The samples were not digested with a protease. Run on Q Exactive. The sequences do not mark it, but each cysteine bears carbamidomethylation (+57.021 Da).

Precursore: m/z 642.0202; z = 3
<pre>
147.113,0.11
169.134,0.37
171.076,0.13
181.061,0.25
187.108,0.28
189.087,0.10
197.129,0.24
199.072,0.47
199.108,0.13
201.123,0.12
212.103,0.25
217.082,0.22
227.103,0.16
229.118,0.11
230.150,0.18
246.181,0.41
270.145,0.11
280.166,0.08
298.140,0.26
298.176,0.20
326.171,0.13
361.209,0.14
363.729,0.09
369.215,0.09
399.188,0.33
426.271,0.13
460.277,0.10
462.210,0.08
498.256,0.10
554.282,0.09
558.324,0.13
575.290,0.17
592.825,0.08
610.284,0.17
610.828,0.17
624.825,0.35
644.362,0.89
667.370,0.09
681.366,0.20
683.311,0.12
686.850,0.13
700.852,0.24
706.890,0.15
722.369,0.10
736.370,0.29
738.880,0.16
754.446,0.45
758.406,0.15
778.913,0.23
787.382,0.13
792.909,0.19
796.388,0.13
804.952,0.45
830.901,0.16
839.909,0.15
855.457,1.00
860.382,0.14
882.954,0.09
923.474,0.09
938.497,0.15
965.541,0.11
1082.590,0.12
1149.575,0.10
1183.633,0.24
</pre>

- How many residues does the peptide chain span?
  18 residues in total.

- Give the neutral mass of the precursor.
  That works out to 1923.039 Da: (m/z − 1.00728) × 3.

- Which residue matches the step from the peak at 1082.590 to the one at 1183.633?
  The residue matching the gap of 101.043 is threonine (T), residue mass 101.048.

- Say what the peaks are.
  147.11 [y1 +K] | 246.18 [y2 +V] | 361.21 [y3 +D] | 460.28 [y4 +V] | 644.36 [y6 +PS] | 758.41 [y7 +N] | 855.46 [y8 +P] | 1082.59 [y10 +NL] | 1183.63 [y11 +T] | 706.89 [y13++ +TK] | 804.95 [y15++ +PV] | 217.08 [b2 +ES] | 199.07 [b2-H2O] | 298.14 [b3-H2O] | 938.50 [b9-H2O] | 189.09 [a2] | 280.17 [PVT-H2O internal] | 298.18 [PVT internal] | 399.19 [PSVD internal] | 426.27 [PVTK internal] | 498.26 [PSVDV internal] | 610.28 [PNPSVD internal]

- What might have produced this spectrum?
  ESVPVTKTNLPNPSVDVK [99%]

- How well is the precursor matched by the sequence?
  From the calculated m/z, 642.0177, an error of +3.9 ppm follows.

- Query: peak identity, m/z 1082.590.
  The ion y10 gives the peak at m/z 1082.590; it corresponds to the last 10 residues (NLPNPSVDVK), charge 1+.